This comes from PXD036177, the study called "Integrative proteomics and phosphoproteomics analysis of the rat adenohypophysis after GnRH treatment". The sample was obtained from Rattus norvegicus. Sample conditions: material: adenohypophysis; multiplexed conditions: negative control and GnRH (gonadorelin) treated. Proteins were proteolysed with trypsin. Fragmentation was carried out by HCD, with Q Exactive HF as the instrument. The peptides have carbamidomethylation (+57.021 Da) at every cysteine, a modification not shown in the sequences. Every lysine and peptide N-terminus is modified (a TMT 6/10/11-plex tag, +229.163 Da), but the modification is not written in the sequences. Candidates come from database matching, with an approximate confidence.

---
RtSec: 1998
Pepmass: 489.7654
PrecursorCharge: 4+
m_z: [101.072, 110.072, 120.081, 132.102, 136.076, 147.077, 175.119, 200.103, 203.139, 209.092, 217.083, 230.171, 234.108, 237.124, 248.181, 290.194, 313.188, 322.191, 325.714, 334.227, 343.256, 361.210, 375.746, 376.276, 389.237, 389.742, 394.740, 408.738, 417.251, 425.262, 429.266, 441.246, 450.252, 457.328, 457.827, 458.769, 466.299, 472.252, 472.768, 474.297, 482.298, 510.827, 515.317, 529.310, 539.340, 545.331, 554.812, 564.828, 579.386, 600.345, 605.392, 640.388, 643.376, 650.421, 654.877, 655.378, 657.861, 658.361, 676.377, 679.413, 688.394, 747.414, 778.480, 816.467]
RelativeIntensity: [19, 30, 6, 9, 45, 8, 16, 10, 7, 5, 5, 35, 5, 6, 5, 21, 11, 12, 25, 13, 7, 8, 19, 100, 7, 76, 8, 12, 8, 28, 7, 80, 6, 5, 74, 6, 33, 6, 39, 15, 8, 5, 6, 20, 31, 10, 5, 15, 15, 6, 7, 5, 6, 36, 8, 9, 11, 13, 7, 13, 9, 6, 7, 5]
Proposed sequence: MIVDPVEPHGEM[Oxidation]K
Est. probability: 0.90
Mods: oxidation on M12
Mass error: +3.2 ppm
Matched intensity: 18%
Cleavages seen: 5 of 12
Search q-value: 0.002
Neutral mass: 1955.032 Da
Order not fixed by the main ion series: V3-D4, P5-E7, P8-M12
Peak assignments:
- 376.276: y(1)
- 472.252: y(6)++
- 361.210: b(1)
- 474.297: b(2)
- 688.394: b(4)
- 110.072: imm(H)
- 230.171: intact tag